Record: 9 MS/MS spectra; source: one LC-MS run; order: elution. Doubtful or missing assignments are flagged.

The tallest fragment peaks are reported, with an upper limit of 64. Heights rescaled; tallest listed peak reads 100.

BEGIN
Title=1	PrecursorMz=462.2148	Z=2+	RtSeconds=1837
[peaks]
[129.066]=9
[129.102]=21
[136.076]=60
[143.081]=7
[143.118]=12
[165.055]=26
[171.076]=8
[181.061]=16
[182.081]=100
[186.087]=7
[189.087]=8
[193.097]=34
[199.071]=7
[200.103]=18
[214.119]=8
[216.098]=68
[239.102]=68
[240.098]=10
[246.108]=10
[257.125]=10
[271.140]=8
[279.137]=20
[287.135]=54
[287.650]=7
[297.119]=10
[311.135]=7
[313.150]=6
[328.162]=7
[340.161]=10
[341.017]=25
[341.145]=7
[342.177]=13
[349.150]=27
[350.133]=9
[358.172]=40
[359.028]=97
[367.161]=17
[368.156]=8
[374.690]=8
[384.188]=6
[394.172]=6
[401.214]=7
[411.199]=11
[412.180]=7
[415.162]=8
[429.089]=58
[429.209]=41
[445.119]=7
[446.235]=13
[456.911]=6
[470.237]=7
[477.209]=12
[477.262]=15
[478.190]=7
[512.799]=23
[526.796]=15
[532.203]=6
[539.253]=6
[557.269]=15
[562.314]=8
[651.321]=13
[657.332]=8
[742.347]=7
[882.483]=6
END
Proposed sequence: SQAAAQQGY
Confidence: 0.99
Peaks accounted for:
182.081  y1
216.098  b2
239.102  y2
136.076  imm(Y)
287.135  b3
429.209  b5
358.172  b4
349.150  y3-H2O
200.103  internal QA
367.161  y3
557.269  b6
342.177  internal QAAA
477.209  y4-H2O
411.199  b5-H2O
340.161  b4-H2O
257.125  internal QQ
350.133  y3-NH3
214.119  internal AAA
271.140  internal QAA
412.180  b5-NH3
199.071  b2-NH3
143.081  internal AA
328.162  internal AQQ
341.145  b4-NH3
186.087  internal QG
742.347  b8
401.214  a5
478.190  y4-NH3
539.253  b6-H2O

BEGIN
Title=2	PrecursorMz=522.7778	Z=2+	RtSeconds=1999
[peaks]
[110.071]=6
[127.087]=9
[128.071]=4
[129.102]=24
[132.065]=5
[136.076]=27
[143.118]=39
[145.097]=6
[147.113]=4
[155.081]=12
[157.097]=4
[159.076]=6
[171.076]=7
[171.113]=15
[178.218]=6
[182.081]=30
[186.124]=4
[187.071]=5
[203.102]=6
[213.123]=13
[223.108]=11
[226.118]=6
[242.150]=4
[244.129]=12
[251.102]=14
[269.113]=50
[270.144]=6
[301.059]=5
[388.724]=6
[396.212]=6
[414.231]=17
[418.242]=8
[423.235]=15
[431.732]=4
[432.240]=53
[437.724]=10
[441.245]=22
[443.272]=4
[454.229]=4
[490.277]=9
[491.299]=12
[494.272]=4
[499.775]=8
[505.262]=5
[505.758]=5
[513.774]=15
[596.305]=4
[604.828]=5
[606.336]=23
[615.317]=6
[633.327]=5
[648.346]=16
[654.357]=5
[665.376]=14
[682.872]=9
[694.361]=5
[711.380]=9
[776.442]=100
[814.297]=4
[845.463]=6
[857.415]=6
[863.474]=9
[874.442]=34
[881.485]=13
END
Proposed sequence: GLYRTGKSY
Confidence: 0.99
Peaks accounted for:
776.442  b7
432.240  b8++
269.113  y2
143.118  a2
874.442  y7
182.081  y1
136.076  imm(Y)
648.346  b6
171.113  b2
423.235  b8-H2O++
513.774  precursor-H2O++
251.102  y2-H2O
437.724  y7++
490.277  b4
863.474  b8
711.380  y6
159.076  internal TG
845.463  b8-H2O
857.415  y7-NH3
388.724  b7++
186.124  internal GK
443.272  internal RTGK
454.229  y4

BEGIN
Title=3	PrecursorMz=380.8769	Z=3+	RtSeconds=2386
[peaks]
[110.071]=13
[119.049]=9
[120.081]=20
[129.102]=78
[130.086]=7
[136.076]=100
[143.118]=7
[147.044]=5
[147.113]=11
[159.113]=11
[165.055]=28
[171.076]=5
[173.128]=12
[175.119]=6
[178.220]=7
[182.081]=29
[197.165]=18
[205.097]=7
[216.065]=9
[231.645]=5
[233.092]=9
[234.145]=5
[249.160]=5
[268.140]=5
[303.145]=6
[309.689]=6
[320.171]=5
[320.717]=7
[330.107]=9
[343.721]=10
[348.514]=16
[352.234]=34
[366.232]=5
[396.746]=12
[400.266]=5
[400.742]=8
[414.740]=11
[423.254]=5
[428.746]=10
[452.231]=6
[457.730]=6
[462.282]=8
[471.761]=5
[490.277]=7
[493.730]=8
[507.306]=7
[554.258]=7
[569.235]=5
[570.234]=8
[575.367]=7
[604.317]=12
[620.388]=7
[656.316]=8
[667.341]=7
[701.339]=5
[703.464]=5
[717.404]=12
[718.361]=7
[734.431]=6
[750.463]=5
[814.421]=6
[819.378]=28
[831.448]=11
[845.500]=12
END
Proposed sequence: KIYRGINNY
Confidence: 0.99
Peaks accounted for:
136.076  imm(Y)
182.081  y1
845.500  b7
414.740  b7-NH3++
490.277  internal IYRG
309.689  b5++
471.761  b8-NH3++
366.232  b6++
423.254  b7++

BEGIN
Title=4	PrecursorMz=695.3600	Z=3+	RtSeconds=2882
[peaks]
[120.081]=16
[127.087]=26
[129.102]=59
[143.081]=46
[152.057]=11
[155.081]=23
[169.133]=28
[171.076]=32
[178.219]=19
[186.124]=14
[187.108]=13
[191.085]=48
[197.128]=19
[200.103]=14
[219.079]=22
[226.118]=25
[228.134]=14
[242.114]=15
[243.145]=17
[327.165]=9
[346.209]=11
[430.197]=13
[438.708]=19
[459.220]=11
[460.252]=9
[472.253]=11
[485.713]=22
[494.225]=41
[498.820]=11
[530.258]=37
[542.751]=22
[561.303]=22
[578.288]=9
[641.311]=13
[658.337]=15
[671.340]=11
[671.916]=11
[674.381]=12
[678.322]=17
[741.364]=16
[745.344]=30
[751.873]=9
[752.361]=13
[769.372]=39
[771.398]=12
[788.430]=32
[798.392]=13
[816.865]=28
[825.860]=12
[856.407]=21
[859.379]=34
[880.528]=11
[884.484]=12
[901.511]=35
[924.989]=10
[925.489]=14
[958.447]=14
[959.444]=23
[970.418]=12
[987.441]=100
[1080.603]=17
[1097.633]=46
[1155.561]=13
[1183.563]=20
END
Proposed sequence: SMANRGQNQPVLNITNKQA
Confidence: 0.99
Peaks accounted for:
987.441  b9
191.085  a2
1097.633  y10
494.225  b9++
901.511  y8
859.379  b8
788.430  y7
745.344  b7
169.133  internal PV-CO
226.118  internal QP
959.444  a9
485.713  b9-NH3++
219.079  b2
561.303  y5
542.751  b10++
1183.563  b11
197.128  internal PV
1080.603  y10-NH3
243.145  internal NK
925.489  b17-H2O++ isotope
200.103  y2-H2O
228.134  internal LN
430.197  b8++
884.484  y8-NH3
771.398  y7-NH3
970.418  b9-NH3
674.381  y6
346.209  y3
472.253  internal TNKQ
924.989  b17-H2O++
460.252  y4

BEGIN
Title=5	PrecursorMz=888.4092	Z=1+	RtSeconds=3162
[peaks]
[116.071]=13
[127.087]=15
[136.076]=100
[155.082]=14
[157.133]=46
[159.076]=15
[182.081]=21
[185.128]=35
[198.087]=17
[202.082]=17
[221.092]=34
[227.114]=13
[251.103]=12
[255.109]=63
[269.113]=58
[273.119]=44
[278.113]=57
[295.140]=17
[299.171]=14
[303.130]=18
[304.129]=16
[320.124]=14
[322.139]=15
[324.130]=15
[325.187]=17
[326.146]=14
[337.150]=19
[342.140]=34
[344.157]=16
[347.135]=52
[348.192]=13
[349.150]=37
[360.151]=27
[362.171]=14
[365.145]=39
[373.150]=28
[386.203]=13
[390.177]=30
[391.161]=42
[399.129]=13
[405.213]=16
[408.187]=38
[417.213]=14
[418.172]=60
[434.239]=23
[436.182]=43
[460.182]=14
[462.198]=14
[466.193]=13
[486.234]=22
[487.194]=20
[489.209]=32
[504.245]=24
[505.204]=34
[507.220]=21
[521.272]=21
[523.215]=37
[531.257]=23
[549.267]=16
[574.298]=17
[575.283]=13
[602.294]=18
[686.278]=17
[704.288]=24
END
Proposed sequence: AIYGGSASY
Confidence: 0.99
Peaks accounted for:
136.076  imm(Y)
269.113  y2
278.113  internal YGG
157.133  a2
273.119  internal GGSA
365.145  internal YGGS
523.215  y6-H2O
185.128  b2
704.288  y7
531.257  b6-H2O
182.081  y1
521.272  a6
303.130  internal GSAS
602.294  b7-H2O
686.278  y7-H2O
202.082  internal GGS
549.267  b6
405.213  b4
322.139  y3-H2O
466.193  y5-H2O
348.192  b3
251.103  y2-H2O

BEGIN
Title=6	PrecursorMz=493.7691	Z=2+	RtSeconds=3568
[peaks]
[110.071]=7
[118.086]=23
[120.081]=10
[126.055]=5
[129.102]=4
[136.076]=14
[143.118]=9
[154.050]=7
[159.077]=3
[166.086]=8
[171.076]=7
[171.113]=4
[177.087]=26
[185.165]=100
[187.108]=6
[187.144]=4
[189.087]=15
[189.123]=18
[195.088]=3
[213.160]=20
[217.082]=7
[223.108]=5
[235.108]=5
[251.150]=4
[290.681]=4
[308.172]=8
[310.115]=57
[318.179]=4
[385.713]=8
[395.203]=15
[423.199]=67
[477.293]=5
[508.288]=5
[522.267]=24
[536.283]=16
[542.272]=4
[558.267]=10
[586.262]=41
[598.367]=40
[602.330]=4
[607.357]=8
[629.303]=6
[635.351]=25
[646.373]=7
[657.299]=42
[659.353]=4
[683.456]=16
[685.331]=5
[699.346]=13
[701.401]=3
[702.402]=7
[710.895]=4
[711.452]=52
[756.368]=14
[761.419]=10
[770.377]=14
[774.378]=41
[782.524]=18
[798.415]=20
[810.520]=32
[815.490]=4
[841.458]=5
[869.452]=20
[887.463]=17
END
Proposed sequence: VIDGHIYAV
Confidence: 0.99
Peaks accounted for:
185.165  a2
423.199  internal IDGH
310.115  internal DGH
774.378  y7
635.351  b6
522.267  b5
118.086  y1
798.415  b7
213.160  b2
869.452  b8
189.123  y2
887.463  y8
136.076  imm(Y)
756.368  y7-H2O
607.357  a6
308.172  internal GHI
110.071  imm(H)
841.458  a8
171.113  y2-H2O
602.330  y5
659.353  y6
318.179  b6++

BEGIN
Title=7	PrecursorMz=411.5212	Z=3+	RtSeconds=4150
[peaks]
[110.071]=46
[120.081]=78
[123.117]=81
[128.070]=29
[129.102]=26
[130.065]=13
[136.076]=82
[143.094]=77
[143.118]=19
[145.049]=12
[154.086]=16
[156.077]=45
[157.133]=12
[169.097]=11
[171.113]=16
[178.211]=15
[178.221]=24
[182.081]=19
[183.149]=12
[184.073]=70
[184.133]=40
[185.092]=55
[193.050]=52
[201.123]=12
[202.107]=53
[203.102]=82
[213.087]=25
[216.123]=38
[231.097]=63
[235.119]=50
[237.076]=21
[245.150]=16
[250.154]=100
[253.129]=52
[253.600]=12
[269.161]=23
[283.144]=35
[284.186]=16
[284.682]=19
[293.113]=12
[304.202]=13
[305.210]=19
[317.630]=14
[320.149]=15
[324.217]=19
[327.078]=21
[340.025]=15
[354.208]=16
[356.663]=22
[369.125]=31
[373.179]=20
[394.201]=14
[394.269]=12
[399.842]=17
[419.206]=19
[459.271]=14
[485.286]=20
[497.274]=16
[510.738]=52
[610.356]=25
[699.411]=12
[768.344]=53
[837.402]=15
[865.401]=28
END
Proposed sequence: DPFRDWYPH
Confidence: 0.90
Peaks accounted for:
136.076  imm(Y)
120.081  imm(F)
185.092  a2
253.129  y2
510.738  y7++
235.119  y2-H2O
110.071  imm(H)
156.077  y1
865.401  internal PFRDWY
213.087  b2
373.179  y8+++
419.206  internal FRD

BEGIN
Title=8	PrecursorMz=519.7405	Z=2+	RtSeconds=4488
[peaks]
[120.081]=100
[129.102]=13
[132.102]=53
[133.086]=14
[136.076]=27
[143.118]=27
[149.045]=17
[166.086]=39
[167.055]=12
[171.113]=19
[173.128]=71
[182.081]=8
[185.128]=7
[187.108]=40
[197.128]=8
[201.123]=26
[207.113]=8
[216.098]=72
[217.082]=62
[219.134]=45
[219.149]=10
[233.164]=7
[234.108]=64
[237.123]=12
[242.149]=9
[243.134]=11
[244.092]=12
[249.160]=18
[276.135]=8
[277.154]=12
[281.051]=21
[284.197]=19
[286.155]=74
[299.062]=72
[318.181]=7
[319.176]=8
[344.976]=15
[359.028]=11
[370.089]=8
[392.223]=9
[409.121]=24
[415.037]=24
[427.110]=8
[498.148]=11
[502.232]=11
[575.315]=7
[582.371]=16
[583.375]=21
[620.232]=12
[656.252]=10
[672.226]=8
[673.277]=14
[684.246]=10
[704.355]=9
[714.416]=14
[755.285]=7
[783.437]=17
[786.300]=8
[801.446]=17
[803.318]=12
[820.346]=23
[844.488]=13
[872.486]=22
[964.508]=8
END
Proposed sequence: SLNEDNFSL
Confidence: 0.98
Peaks accounted for:
120.081  imm(F)
173.128  a2
132.102  y1
219.134  y2
201.123  b2
820.346  b7
673.277  b6
803.318  b7-NH3
656.252  b6-NH3

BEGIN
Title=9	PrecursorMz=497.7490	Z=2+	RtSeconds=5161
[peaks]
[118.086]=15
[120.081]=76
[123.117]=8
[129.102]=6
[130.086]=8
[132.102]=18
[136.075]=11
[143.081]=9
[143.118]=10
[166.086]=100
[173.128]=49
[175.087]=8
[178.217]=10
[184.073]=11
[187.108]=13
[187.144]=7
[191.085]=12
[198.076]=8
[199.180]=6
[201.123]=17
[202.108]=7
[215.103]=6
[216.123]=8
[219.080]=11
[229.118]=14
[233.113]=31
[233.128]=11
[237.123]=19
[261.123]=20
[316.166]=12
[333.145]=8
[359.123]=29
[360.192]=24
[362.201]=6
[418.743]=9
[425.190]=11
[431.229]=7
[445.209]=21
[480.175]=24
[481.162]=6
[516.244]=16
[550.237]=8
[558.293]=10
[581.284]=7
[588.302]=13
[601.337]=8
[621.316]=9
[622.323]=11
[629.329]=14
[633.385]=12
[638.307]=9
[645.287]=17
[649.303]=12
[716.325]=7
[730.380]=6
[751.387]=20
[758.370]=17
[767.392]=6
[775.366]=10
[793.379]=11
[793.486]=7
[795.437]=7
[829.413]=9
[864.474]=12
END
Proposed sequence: LPFAEAEAF
Confidence: 0.50
Close rivals: PFAEAEAFL (prob. 0.45)
Another sequence also explains some of the peaks.
Peaks accounted for for the first candidate:
166.086  y1
120.081  imm(F)
445.209  internal PFAE
237.123  y2
758.370  b7
645.287  internal PFAEAE
516.244  internal PFAEA
629.329  b6
316.166  internal PFA
558.293  b5
829.413  b8
601.337  a6
730.380  a7

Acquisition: Species of origin: Homo sapiens. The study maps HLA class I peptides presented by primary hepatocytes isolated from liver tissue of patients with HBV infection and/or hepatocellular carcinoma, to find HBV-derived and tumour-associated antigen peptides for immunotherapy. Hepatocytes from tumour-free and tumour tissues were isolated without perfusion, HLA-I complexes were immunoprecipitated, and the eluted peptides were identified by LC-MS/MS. Conditions of this sample: extract: HLA-I bound peptides (immunoprecipitation). The samples were not digested with a protease. Run on Orbitrap Fusion Lumos, fragmented with HCD.